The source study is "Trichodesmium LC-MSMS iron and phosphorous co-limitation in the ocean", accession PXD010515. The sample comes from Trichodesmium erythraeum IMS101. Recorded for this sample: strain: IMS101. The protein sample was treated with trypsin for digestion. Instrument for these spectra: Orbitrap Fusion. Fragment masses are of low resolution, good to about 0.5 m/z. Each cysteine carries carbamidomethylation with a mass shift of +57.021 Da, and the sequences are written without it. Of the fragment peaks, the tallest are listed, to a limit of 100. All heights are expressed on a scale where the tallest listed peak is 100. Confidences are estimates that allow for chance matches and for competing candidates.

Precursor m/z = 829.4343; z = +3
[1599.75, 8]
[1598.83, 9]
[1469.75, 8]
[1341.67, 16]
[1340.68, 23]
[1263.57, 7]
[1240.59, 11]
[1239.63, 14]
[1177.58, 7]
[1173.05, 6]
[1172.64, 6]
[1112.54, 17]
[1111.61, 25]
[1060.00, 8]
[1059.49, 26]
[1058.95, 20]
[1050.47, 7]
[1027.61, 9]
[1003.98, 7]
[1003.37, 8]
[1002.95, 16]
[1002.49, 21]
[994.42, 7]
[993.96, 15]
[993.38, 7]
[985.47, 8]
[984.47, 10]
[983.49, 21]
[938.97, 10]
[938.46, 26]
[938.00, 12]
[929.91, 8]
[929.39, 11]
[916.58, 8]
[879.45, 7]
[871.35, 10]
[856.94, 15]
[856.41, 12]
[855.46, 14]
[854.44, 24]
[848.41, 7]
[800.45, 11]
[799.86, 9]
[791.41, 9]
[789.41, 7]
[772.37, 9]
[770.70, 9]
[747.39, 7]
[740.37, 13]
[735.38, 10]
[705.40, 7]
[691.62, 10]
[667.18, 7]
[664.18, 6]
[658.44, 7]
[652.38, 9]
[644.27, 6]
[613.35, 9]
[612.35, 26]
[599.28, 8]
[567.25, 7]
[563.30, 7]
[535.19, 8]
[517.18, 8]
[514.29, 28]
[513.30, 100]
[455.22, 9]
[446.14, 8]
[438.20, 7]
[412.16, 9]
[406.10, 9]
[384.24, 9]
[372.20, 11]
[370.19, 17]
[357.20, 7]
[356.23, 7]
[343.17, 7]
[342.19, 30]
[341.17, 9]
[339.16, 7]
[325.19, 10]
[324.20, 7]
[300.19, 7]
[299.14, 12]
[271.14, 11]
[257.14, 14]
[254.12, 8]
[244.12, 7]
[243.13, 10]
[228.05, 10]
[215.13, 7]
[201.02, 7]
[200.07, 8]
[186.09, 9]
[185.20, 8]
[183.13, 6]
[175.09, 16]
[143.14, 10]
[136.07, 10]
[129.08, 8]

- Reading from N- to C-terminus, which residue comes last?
  Arginine, symbol R.

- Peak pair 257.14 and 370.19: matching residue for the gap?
  The separation is 113.05, consistent with leucine or isoleucine (L/I) at residue mass 113.08.

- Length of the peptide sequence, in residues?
  Residue count: 22.

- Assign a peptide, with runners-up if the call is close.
  AAGGLLEYLEETQKENQVPLQR, probability 99%

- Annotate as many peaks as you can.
  175.09 -> y1; 513.30 -> y4; 740.37 -> y6; 854.44 -> y7; 983.49 -> y8; 1111.61 -> y9; 1239.63 -> y10; 1340.68 -> y11; 1469.75 -> y12; 735.38 -> y12++; 1598.83 -> y13; 799.86 -> y13++; 856.94 -> y14++; 1002.49 -> y16++; 1059.49 -> y17++; 1172.64 -> y20++; 143.14 -> b2; 200.07 -> b3; 257.14 -> b4; 370.19 -> b5; 342.19 -> a5; 747.39 -> a8; 612.35 -> y5 or b7; 938.00 -> y15++ or b17++; 136.07 -> imm(Y); 514.29 -> y4 13C; 855.46 -> y7 13C; 984.47 -> y8 13C; 1112.54 -> y9 13C; 1240.59 -> y10 13C; 1341.67 -> y11 13C; 1599.75 -> y13 13C

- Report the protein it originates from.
  DNA mismatch repair protein MutS (mutS, Q10YG4), residues 282 to 303.

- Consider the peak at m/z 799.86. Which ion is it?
  What appears at m/z 799.86 is y13++, namely the last 13 residues (EETQKENQVPLQR), charge 2+.